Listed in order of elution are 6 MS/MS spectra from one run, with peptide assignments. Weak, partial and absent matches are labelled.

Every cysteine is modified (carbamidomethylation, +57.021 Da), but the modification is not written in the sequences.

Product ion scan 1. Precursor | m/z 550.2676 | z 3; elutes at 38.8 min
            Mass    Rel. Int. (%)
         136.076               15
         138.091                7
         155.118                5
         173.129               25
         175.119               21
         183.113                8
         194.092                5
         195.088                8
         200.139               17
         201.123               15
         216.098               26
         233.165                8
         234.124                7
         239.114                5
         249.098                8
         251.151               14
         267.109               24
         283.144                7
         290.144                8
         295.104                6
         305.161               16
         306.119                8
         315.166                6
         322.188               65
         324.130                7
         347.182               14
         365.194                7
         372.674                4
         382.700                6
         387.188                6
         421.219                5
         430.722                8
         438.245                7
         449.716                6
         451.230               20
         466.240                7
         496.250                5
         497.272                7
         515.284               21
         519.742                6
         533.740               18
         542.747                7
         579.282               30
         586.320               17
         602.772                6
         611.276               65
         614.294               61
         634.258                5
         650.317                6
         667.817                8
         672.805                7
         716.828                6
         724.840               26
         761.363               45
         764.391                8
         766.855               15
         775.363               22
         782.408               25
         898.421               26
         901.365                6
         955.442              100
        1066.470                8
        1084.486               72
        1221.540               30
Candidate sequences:
* VTNLHEGHFYEFR | confident
Modified residues: none
Intensity explained: 75%
Protein: Myomesin-3 (Myom3, A2ABU4)
Interpreted peaks: immonium Y = 136.08, a2 = 173.13, y1 = 175.12, b2-H2O = 183.11, int GH = 195.09, b2 = 201.12, int TN = 216.10, int HE-CO = 239.11, int HE-H2O = 249.10, int LH = 251.15, int HE = 267.11, y2-NH3 = 305.16, int HEG-H2O = 306.12, b3 = 315.17, y2 = 322.19, int HEG = 324.13, int NLH = 365.19, y5-NH3²⁺ = 372.67, y6²⁺ = 449.72, y3 = 451.23, int TNLH = 466.24, y8-H2O²⁺ = 533.74, y8²⁺ = 542.75, y9²⁺ = 611.28, y4 = 614.29, y10²⁺ = 667.82, y11²⁺ = 724.84, y5 = 761.36, y12-NH3²⁺ = 766.86, y12²⁺ = 775.36, y6 = 898.42, y7 = 955.44, y8-H2O = 1066.47, y8 = 1084.49, y9 = 1221.54

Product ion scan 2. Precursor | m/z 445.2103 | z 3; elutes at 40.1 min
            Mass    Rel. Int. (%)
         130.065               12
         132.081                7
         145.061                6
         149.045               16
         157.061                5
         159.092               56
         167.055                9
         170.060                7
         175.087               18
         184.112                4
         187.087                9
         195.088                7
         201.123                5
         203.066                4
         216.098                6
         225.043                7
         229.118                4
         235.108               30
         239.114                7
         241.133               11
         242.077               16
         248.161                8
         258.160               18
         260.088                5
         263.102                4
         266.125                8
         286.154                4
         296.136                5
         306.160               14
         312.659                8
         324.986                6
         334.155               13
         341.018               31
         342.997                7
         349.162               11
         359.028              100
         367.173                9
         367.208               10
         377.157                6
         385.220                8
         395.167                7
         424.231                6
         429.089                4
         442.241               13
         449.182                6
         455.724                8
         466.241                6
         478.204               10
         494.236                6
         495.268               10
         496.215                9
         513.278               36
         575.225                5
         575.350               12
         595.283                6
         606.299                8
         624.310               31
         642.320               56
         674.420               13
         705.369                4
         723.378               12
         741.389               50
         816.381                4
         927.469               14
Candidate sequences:
* GSDFWVEAGHTK | confident
Modified residues: none
Intensity explained: 59%
Protein: Titin (Ttn, A2ASS6)
Interpreted peaks: b2 = 145.06, immonium W = 159.09, int GH = 195.09, int VE-CO = 201.12, int SD = 203.07, int VE = 229.12, int DF-CO = 235.11, int HT = 239.11, b3-H2O = 242.08, y2 = 248.16, int WV-CO = 258.16, b3 = 260.09, int DF = 263.10, int AGH = 266.13, int WV = 286.15, int GHT = 296.14, int FW-CO = 306.16, y6-H2O²⁺ = 312.66, int FW = 334.16, int AGHT = 367.17, y3-H2O = 367.21, y3 = 385.22, int EAGH = 395.17, y4-H2O = 424.23, y4 = 442.24, int DFW = 449.18, y8-NH3²⁺ = 455.72, y5-H2O = 495.27, y5 = 513.28, b5-H2O = 575.23, y10²⁺ = 595.28, y6-H2O = 624.31, y6 = 642.32, y7-H2O = 723.38, y7 = 741.39, y8 = 927.47

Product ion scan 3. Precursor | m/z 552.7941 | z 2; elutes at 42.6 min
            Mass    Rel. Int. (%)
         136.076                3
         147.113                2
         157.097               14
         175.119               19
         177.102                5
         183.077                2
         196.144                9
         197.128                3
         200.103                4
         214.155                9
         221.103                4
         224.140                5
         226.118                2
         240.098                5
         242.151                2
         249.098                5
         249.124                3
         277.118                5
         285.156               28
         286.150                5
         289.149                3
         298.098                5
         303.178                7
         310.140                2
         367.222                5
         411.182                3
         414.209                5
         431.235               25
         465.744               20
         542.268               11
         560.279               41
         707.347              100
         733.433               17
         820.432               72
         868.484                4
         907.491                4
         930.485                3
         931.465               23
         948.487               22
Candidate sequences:
* GVQLFEQQR | confident
Modified residues: none
Intensity explained: 81%
Protein: Synaptopodin 2-like protein (Synpo2l, Q8BWB1)
Interpreted peaks: b2 = 157.10, y1 = 175.12, int QL-CO = 214.16, int QL = 242.15, int FE-CO = 249.12, int FE = 277.12, b3 = 285.16, y2-NH3 = 286.15, y2 = 303.18, y3-NH3 = 414.21, y3 = 431.24, y7-H2O²⁺ = 465.74, y4-H2O = 542.27, y4 = 560.28, y5 = 707.35, y6 = 820.43, y7-NH3 = 931.47, y7 = 948.49

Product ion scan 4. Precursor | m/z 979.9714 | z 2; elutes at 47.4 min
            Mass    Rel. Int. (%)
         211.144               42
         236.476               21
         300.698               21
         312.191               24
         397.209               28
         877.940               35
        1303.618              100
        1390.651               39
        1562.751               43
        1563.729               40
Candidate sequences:
* GEPLTASPDCEIIEDGKK | tentative
Interpreted peaks: int PL = 211.14, int PLT = 312.19, b4 = 397.21, y16-H2O²⁺ = 877.94, y11 = 1303.62, y12 = 1390.65, y14 = 1562.75

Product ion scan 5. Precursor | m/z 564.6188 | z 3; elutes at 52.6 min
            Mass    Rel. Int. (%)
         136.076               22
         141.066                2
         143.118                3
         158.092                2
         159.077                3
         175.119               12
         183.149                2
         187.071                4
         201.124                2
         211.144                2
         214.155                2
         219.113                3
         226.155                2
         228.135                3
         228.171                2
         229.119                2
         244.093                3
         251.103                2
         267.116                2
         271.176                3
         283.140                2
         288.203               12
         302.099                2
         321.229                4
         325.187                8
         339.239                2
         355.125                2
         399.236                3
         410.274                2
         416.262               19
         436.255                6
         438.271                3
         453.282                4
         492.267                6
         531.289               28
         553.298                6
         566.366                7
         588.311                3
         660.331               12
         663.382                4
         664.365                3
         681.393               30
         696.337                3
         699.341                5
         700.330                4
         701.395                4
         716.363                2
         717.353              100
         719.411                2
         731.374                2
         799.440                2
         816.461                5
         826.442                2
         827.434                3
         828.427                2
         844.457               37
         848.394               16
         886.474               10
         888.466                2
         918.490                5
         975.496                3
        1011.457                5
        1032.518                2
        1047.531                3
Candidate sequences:
* KPLNIDYMGEDQLR | confident
Modified residues: none
Intensity explained: 86%
Protein: Troponin T, slow skeletal muscle (Tnnt1, O88346)
Interpreted peaks: immonium Y = 136.08, y1-NH3 = 158.09, int GE-CO = 159.08, y1 = 175.12, int PL-CO = 183.15, int GE = 187.07, int ID-CO = 201.12, int PL = 211.14, b2 = 226.16, int LN = 228.14, int ID = 229.12, int DQ = 244.09, y2-NH3 = 271.18, y2 = 288.20, int GED = 302.10, b3-H2O = 321.23, int PLN = 325.19, b3 = 339.24, y3-NH3 = 399.24, y3 = 416.26, b4-NH3 = 436.26, int PLNI = 438.27, b4 = 453.28, y4 = 531.29, int PLNID = 553.30, b5 = 566.37, y5 = 660.33, b6-H2O = 663.38, b6-NH3 = 664.37, b6 = 681.39, y6-H2O = 699.34, y6-NH3 = 700.33, int PLNIDY = 716.36, y6 = 717.35, a7 = 816.46, b7-H2O = 826.44, b7-NH3 = 827.43, b7 = 844.46, y7 = 848.39, b8 = 975.50, y8 = 1011.46, b9 = 1032.52

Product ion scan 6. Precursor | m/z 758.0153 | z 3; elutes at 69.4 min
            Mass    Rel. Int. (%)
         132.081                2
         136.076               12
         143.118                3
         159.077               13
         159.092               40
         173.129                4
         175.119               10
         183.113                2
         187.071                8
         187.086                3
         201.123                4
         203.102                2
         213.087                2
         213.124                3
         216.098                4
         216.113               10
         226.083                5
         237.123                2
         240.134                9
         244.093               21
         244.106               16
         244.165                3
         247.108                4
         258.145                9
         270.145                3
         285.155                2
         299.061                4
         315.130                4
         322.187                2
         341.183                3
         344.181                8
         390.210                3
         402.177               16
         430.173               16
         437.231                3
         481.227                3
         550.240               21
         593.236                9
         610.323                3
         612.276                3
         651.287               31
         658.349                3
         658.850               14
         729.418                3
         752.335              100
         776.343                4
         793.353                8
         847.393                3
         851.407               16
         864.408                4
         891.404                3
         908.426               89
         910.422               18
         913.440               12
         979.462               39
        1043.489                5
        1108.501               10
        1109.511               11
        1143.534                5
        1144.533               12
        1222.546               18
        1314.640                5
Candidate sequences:
* DAGWYTVSAVNEAGVTTCNTR | confident
Modified residues: only the fixed ones
Intensity explained: 81%
Protein: Myotilin (Myot, Q9JIF9)
Interpreted peaks: immonium Y = 136.08, a2 = 159.08, immonium W = 159.09, int TV-CO = 173.13, y1 = 175.12, int TV-H2O = 183.11, b2 = 187.07, int TV = 201.12, int TT = 203.10, a3 = 216.10, int GW-CO = 216.11, b3-H2O = 226.08, int VSA-H2O = 240.13, b3 = 244.09, int GW = 244.11, int VSA = 258.15, int AVN = 285.16, int NEA = 315.13, y3 = 390.21, a4 = 402.18, b4 = 430.17, y9-H2O²⁺ = 481.23, y4 = 550.24, b5 = 593.24, y5 = 651.29, y6 = 752.34, b7 = 793.35, y7 = 851.41, y8-NH3 = 891.40, y8 = 908.43, y9 = 979.46, y19²⁺ = 1043.49, y10 = 1108.50, y10 iso1 = 1109.51, y11 = 1222.55

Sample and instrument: Source organism: Mus musculus. Sample conditions: material: soleus muscle fiber sarcoplasm, laser-microdissected; extract: tryptic digest. Digestion of the proteins employed trypsin. The mass spectrometer used for acquisition was Q Exactive.